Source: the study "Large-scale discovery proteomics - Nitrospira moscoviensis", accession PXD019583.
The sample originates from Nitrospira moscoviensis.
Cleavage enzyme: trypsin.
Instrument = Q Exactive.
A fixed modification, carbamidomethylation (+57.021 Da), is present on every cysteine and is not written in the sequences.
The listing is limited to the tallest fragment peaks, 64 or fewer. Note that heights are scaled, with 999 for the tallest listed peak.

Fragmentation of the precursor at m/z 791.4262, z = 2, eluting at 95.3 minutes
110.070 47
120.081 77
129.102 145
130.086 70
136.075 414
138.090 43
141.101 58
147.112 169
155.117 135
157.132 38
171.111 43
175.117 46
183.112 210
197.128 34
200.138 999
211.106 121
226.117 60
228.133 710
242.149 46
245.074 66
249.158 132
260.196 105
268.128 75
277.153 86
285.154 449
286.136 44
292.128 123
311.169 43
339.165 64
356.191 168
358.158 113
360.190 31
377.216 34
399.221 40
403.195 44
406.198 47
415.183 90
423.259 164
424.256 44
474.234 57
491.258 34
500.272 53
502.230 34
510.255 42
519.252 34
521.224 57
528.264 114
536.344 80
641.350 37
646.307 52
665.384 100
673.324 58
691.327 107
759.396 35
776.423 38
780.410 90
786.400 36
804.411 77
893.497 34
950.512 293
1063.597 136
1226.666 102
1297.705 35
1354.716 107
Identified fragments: 147.112 [y1 +K], 260.196 [y2 +I], 423.259 [y3 +Y], 536.344 [y4 +L], 665.384 [y5 +E], 780.410 [y6 +D], 893.497 [y7 +L], 950.512 [y8 +G], 1063.597 [y9 +L], 1226.666 [y10 +Y], 1297.705 [y11 +A], 1354.716 [y12 +G], 228.133 [b2 +NL], 285.154 [b3 +G], 356.191 [b4 +A], 519.252 [b5 +Y], 129.102 [y1-H2O], 130.086 [y1-NH3], 211.106 [b2-NH3], 268.128 [b3-NH3], 339.165 [b4-NH3], 502.230 [b5-NH3], 200.138 [a2], 491.258 [a5], 171.111 [int. LG], 242.149 [int. LGA], 245.074 [int. DE], 249.158 [int. YL-CO], 277.153 [int. YL], 286.136 [int. GLD], 292.128 [int. GAY], 358.158 [int. LDE], 399.221 [int. LGLD], 406.198 [int. ELY], 415.183 [int. GLDE], 521.224 [int. DELY], 136.075 [imm(Y)]
Interpretation: NLGAYLGLDELYIK (0.99)
PTMs: none | Molecular formula: C74H116N16O22 | Precursor error: -4.5 ppm | Intensity explained: 77% | Backbone bonds with an ion: 12 of 13 | Protein: Threonine synthase (thrC, A0A0K2GD70) | Precursor neutral mass: 1580.838 Da | Residues the ladder does not order: N1-L2